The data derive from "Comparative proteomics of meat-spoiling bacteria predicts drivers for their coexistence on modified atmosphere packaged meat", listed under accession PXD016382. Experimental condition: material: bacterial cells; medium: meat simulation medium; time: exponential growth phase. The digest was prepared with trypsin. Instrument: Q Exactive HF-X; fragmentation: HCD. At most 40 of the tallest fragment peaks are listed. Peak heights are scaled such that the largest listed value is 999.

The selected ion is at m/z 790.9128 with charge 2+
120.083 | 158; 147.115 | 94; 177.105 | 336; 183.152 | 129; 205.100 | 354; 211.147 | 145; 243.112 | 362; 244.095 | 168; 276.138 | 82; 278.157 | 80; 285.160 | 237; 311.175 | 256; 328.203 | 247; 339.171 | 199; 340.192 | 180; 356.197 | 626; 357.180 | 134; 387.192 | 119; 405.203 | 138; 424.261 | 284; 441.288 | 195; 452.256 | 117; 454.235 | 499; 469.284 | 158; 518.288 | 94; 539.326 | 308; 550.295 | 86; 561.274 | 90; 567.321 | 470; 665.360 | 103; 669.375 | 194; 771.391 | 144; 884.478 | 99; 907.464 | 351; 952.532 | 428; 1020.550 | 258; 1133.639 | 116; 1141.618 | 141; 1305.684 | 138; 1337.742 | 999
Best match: GFAGDLINQFIEEK
Estimated probability: 99%
Modified residues: none
Molecular formula: C72H109N17O23
Matched intensity: 48%
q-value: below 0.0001
Source protein: Regulatory protein RecX (recX, A0A7Z8D0J6)
Location: 260-273
Measured neutral mass: 1579.811 Da
Explained peaks:
120.083,Imm-F
147.115,y1
177.105,a2
205.100,b2
244.095,internal AGD
276.138,b3
356.197,internal INQ
357.180,internal AGDL
387.192,y3-18
405.203,y3
454.235,y7^2
469.284,internal LINQ
518.288,y4
561.274,b6
567.321,y9^2
665.360,y5
907.464,y7
1020.550,y8
1133.639,y9
1305.684,y11